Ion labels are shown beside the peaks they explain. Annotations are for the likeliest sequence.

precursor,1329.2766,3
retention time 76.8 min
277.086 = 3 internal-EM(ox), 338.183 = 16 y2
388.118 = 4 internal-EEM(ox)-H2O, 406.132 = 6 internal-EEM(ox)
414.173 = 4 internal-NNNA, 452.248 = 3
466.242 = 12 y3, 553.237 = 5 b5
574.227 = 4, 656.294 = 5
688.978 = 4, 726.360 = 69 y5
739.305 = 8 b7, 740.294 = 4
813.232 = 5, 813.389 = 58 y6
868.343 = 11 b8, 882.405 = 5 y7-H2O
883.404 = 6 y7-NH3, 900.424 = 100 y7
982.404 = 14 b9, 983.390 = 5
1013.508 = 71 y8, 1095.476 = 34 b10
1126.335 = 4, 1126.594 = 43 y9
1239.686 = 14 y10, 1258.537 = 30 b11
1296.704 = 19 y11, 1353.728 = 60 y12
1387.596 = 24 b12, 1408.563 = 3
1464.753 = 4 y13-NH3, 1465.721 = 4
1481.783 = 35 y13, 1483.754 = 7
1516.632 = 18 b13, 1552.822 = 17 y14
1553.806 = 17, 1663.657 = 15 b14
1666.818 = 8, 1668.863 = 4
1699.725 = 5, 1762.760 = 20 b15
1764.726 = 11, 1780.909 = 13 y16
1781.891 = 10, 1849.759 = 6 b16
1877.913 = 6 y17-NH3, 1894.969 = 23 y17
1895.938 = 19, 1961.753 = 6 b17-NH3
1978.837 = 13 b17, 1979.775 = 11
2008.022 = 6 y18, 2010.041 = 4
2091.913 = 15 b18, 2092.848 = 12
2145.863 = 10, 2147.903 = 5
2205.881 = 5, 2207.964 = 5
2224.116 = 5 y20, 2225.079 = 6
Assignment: NATEHGEENLYEEM(ox)VSEINNNAQGGLLLSSPYQYR 0.99
Calculated mass: 3984.8072 Da; Intensity explained: 82%; Taxon: Plasmodium falciparum; Neutral mass: 3984.808 Da

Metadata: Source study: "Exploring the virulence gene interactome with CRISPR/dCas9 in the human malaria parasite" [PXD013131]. The sample under study is from Plasmodium falciparum 3D7. Experimental condition: strain: 3D7. The proteins had been digested by trypsin. Acquisition details: instrument Q Exactive HF-X, fragmentation HCD.